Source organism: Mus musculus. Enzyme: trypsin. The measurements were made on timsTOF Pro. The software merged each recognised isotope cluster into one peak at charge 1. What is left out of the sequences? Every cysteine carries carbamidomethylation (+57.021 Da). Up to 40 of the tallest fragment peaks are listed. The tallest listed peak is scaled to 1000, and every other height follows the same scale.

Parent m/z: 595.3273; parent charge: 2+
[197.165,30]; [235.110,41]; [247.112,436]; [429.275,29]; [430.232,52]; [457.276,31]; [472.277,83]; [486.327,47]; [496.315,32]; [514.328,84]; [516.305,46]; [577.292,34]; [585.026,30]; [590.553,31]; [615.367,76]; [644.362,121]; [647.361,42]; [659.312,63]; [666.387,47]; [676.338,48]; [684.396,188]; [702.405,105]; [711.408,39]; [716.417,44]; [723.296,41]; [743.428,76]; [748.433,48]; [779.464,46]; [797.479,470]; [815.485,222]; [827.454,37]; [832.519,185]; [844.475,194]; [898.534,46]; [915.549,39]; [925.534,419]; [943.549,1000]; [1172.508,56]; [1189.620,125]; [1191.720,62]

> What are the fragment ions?
247.112 y2 | 429.275 int. LK[hydroxyisobutyryl]T | 430.232 int. TSLQ | 472.277 b8^2 | 486.327 a4 | 496.315 b4-H2O | 514.328 b4 | 516.305 int. SLK[hydroxyisobutyryl]T | 615.367 b5 | 659.312 y6-NH3 | 676.338 y6 | 684.396 b6-H2O | 702.405 b6 | 797.479 b7-H2O | 815.485 b7 | 915.549 a8 | 925.534 b8-H2O | 943.549 b8

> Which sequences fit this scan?
1. VSLK[hydroxyisobutyryl]TSLQPM	0.90